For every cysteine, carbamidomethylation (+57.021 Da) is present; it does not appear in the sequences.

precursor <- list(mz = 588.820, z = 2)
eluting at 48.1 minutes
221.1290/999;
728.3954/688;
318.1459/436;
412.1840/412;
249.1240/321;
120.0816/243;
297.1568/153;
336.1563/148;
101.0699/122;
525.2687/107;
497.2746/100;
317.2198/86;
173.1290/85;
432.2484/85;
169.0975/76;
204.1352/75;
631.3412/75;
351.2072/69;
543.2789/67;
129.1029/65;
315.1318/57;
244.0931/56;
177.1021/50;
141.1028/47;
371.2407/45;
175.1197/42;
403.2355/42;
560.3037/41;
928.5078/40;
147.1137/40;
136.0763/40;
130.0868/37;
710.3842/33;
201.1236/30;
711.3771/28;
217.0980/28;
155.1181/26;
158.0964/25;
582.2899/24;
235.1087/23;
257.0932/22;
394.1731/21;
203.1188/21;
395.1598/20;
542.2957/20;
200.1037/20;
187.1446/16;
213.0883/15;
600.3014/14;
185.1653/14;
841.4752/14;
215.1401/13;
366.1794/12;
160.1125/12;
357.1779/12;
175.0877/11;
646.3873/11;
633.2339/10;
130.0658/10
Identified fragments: 101.0699: Q immonium; 120.0816: F immonium; 129.1029: y1-H2O; 130.0868: y1-NH3; 141.1028: internal PA-CO; 147.1137: y1; 169.0975: internal PA; 173.1290: internal SI-CO; 200.1037: internal AQ; 201.1236: internal SI; 204.1352: y2; 217.0980: internal FS-H2O; 221.1290: a2; 235.1087: internal FS; 244.0931: internal QD; 249.1240: b2; 297.1568: internal PAQ; 315.1318: internal AQD; 317.2198: y3; 318.1459: b3-H2O; 336.1563: b3; 357.1779: internal QDL; 412.1840: internal PAQD; 432.2484: y4; 525.2687: internal PAQDL; 542.2957: y5-H2O; 543.2789: y5-NH3; 560.3037: y5; 582.2899: internal PAQDLG; 631.3412: y6; 710.3842: y7-H2O; 711.3771: y7-NH3; 728.3954: y7; 841.4752: y8; 928.5078: y9
Top hit: TFSIPAQDLGK
Conf.: 75%
Precursor neutral mass: 1175.625 Da

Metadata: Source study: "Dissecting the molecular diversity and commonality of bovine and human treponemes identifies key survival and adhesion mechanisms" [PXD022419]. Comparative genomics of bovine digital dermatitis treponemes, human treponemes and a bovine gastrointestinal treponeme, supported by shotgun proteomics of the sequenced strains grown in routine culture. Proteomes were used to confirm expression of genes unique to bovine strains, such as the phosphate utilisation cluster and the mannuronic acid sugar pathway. Experimental condition: organism: Treponema sp. T19; material: cell pellet. The peptides come from proteins digested with trypsin. Acquisition was done on Q Exactive.